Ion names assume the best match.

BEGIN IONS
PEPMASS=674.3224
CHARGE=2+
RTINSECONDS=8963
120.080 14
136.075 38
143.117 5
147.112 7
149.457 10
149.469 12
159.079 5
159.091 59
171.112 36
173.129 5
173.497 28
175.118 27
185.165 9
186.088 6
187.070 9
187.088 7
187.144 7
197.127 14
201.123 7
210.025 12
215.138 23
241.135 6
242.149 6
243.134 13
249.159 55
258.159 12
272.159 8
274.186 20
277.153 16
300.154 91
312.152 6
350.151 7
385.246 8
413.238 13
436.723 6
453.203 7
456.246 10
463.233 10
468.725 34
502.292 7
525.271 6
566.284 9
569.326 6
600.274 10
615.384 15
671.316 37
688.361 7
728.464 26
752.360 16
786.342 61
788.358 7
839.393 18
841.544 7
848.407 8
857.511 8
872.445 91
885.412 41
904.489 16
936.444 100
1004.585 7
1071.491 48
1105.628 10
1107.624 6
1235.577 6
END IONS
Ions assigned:
  175.118 y1
  453.203 y3
  600.274 y4
  671.316 y5
  786.342 y6
  885.412 y7
  1071.491 y8
  277.153 b2
  463.233 b3
  249.159 a2
  120.080 Imm-F
  136.075 Imm-Y
  159.091 Imm-W
Interpretation: LYWVDAFYDR
ID confidence: confident, 99%
Alternatives: none close
Mods: none
Molecular formula: C66H86N14O17
Intensity explained: 34%
Species: Mus musculus
Neutral mass: 1346.630 Da
Residues the ladder does not order: L1-Y2, Y8-D9
Likely also present: LGELPSWIMM(ox)R, charge 2, m/z 674.84; its peaks: b2 171.112, b3 300.154, b4 413.238, y5 752.360, y6 839.393, y7 936.444

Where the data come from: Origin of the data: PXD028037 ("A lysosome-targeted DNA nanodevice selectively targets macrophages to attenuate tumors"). The sample material stems from Mus musculus. Digestion protease: trypsin. Instrument = Orbitrap Fusion Lumos; fragmentation = HCD.